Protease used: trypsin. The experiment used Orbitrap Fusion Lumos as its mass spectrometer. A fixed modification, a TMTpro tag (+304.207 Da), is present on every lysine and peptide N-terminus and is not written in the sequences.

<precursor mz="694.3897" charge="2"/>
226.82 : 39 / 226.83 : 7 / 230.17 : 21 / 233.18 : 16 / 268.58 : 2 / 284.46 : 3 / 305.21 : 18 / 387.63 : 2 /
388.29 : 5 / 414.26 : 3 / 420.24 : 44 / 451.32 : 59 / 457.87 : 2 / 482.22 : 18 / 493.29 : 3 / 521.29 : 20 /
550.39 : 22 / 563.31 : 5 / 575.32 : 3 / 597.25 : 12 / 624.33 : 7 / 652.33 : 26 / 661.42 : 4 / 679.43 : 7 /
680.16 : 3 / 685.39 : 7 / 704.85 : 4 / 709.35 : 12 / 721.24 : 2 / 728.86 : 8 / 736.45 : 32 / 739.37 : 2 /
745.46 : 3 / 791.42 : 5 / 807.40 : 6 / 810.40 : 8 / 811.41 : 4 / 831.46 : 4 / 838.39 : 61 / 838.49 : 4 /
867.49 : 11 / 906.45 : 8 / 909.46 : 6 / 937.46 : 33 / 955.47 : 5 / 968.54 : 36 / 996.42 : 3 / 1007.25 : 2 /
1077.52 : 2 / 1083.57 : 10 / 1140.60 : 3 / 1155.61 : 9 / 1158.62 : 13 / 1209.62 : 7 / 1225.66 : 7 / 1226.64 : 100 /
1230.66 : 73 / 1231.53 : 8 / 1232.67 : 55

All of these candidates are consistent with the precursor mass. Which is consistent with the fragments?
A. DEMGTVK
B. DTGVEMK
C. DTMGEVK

Option C: DTMGEVK. The b and y ion matches total 6 for A, 6 for B and 12 for C.

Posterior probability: 0.99
Peak assignments: 838.39 is b(5) | 451.32 is y(1) | 420.24 is b(1) | 968.54 is y(6) | 937.46 is b(6) | 736.45 is y(4) | 652.33 is b(3) | 550.39 is y(2) | 521.29 is b(2) | 305.21 is cleaved tag | 709.35 is b(4) | 867.49 is y(5) | 810.40 is a(5) | 624.33 is a(3) | 679.43 is y(3) | 685.39 is p-H2O²⁺ | 909.46 is a(6) | 661.42 is y(3)-H2O | 493.29 is a(2)